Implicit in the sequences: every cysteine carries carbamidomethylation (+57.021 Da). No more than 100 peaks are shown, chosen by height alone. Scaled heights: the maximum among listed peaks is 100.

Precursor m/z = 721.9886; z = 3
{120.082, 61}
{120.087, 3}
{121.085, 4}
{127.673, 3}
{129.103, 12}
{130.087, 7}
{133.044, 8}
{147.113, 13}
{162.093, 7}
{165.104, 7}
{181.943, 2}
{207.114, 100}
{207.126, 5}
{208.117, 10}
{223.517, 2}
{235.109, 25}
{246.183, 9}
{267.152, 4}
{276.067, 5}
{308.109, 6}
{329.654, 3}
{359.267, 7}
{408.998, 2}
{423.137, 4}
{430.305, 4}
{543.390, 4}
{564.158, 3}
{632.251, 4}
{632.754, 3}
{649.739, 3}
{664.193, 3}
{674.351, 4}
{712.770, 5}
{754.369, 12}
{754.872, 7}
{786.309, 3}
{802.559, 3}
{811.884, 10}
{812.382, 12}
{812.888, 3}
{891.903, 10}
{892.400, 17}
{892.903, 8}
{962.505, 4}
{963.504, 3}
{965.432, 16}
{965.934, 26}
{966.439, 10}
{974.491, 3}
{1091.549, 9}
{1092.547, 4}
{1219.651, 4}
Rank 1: SFFCDCGAKEDGSCLALVK
Confidence in the match: 99%
Modifications: only the fixed ones
Calculated mass: 2162.9435 Da
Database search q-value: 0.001
Termini: one end was not made by the enzyme
Order not fixed by the main ion series: S1-F2, G7-A8, D11-C14
What each peak is: F immonium at 120.082, F immonium iso1 at 121.085, y1-H2O at 129.103, y1-NH3 at 130.087, C(cam) immonium at 133.044, y1 at 147.113, a2 at 207.114, a2 iso1 at 208.117, b2 at 235.109, y2 at 246.183, internal CD at 276.067, internal FC at 308.109, y3 at 359.267, internal FCD at 423.137, y4 at 430.305, y5 at 543.390, y13^2 at 674.351, y14^2 at 754.369, y14^2 iso1 at 754.872, y15^2 at 811.884, y15^2 iso1 at 812.382, y15^2 iso2 at 812.888, y16^2 at 891.903, y16^2 iso1 at 892.400, y16^2 iso2 at 892.903, y9 at 962.505, y9 iso1 at 963.504, y17^2 at 965.432, y17^2 iso1 at 965.934, y17^2 iso2 at 966.439, y10 at 1091.549, y10 iso1 at 1092.547, y11 at 1219.651

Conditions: enzyme=trypsin. The spectra come from Orbitrap Exploris 480, and fragmentation was by HCD.